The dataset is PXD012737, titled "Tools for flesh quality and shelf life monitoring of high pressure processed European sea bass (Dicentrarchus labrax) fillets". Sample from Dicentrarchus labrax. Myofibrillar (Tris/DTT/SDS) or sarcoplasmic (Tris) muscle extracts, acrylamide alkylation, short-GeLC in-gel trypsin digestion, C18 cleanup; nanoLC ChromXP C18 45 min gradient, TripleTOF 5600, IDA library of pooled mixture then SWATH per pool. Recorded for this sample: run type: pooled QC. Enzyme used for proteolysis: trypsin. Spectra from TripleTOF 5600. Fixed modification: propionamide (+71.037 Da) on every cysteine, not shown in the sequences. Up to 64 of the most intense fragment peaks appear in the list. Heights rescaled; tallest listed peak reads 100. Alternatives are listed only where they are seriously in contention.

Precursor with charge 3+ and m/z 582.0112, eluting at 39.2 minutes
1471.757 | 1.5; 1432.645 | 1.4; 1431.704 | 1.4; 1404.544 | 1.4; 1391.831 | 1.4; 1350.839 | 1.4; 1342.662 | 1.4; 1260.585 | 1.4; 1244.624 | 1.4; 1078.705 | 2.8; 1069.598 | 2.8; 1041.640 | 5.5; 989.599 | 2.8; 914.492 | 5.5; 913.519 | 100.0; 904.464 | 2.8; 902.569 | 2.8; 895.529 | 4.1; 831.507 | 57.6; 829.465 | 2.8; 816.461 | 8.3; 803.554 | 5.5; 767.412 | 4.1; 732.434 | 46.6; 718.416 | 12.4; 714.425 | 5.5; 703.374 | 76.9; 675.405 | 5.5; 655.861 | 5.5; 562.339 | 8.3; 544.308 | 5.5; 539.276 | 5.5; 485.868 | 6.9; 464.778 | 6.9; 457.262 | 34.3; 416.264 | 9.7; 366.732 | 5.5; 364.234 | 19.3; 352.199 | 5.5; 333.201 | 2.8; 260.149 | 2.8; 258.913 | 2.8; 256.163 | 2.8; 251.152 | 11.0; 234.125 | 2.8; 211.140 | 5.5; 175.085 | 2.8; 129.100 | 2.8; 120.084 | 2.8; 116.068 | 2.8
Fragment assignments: {"y6+": 718.42, "y7+ +I": 831.51, "y7++": 416.26, "y8++ +P": 464.78, "b3+ +LAA": 256.16, "b8+": 816.46, "b9+ +P": 913.52, "b9++": 457.26, "y1-H2O+": 129.10}
Proposed sequence: LAAAKTLM[Oxidation]PIVKCGLK
P(correct): 55%
Could also be: LAAAKTM[Oxidation]LPIVKCGLK, probability 10%
Neutral mass: 1743.012 Da